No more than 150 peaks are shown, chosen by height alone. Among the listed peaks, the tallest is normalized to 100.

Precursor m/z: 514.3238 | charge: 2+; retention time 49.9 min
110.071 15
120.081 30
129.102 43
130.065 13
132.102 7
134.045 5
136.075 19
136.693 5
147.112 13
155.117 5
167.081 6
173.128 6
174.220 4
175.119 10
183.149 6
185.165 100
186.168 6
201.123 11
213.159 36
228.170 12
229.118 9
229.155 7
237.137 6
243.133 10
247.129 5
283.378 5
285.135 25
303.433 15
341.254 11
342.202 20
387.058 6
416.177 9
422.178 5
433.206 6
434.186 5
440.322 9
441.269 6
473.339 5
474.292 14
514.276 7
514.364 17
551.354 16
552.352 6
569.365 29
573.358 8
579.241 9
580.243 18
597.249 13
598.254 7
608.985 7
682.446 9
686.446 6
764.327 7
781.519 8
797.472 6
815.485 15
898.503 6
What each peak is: 134.045 y1 +D | 247.129 y2 +L | 474.292 y4 +KV | 573.358 y5 +V | 686.446 y6 +L | 815.485 y7 +E | 213.159 b2 +IV | 342.202 b3 +E | 682.446 b6 +LVK | 781.519 b7 +V | 229.118 y2-H2O | 797.472 y7-H2O | 185.165 a2 | 341.254 internal LVK | 440.322 internal LVKV | 441.269 internal VELV | 186.168 a2 13C
Peptide call: IVELVKVLD - 0.99
PTMs: none
Elemental formula: C48H86N10O14
Theoretical neutral mass: 1026.6325 Da
Bond coverage: 7 of 8
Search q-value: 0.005
Protein match: Alpha-1-antiproteinase (SERPINA1, P34955)
Measured neutral mass: 1026.633 Da
Specificity: one end was not made by the enzyme

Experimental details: The study's record names Homo sapiens and Mycobacterium tuberculosis H37Rv. Sample details: material: exhaled breath condensate; extract: total protein, trypsin digest. Protein cleavage by trypsin. The mass spectrometer used for acquisition was Q Exactive HF-X.